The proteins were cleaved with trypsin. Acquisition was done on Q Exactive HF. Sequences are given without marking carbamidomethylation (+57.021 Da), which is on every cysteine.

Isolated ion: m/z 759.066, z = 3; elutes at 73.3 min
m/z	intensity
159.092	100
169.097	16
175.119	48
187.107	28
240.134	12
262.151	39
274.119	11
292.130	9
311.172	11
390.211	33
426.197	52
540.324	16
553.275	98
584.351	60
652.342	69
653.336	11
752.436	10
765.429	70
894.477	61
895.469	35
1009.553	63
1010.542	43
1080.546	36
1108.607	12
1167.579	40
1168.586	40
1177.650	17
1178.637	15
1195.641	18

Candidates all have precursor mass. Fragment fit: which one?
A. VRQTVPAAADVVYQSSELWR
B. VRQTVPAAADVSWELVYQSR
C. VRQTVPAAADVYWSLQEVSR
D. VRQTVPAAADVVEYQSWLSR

Answer: B, VRQTVPAAADVSWELVYQSR. Looking at matched b and y ions, we get 6 for A, 14 for B, 7 for C and 7 for D.

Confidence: almost certain
Explained peaks: {"159.09": "imm(W)", "553.28": "y4", "765.43": "y6", "652.34": "y5", "1009.55": "b10", "894.48": "y7", "584.35": "b5", "426.20": "internal PAAAD", "175.12": "y1", "1168.59": "y9 iso1", "1167.58": "y9", "262.15": "y2", "1080.55": "y8", "390.21": "y3", "187.11": "internal VS", "1195.64": "b12", "169.10": "internal PA", "240.13": "internal PAA", "1108.61": "b11", "311.17": "internal PAAA", "274.12": "internal SW", "752.44": "b7", "292.13": "internal YQ"}